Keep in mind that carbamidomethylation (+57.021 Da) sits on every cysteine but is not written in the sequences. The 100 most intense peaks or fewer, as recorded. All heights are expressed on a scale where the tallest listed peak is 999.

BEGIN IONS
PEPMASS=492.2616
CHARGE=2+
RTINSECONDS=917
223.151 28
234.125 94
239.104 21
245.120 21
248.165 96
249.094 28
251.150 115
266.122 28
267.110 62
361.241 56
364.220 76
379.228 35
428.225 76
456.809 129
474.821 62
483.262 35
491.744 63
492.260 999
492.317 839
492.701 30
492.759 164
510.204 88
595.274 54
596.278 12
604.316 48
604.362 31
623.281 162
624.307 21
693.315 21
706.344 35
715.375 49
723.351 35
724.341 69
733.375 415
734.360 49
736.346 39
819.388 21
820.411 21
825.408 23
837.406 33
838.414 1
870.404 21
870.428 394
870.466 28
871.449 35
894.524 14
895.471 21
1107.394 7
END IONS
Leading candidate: IHENEITK
ID confidence: 0.95
PTMs: none; Monoisotopic mass: 982.5084 Da; Mass error: +0.3 ppm; Cleavages seen: 5 of 7; Source protein: Decorin (LOC118936239, A0A8C7W7Z0); Species: Oncorhynchus mykiss; Order taken from the database: E3-E5
Labelled peaks: {"223.151": "a2", "239.104": "b4-NH3++", "248.165": "y2", "251.150": "b2", "267.110": "int HE", "361.241": "y3", "483.262": "precursor-H2O++", "492.260": "precursor++", "492.759": "precursor++ isotope", "623.281": "b5", "715.375": "y6-H2O", "733.375": "y6", "819.388": "b7-H2O", "837.406": "b7", "838.414": "b7 isotope", "870.428": "y7"}

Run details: Material from Oncorhynchus mykiss was analysed. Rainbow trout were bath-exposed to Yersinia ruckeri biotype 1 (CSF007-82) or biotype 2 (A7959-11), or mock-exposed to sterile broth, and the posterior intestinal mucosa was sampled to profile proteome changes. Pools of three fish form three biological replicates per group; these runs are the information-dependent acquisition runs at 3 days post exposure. Conditions of this sample: material: posterior intestinal mucosa; treatment: mock exposure (sterile tryptic soya broth); time: 3 days post exposure; extract: FASP tryptic digest. The digesting enzyme was trypsin. These spectra were measured on TripleTOF 5600.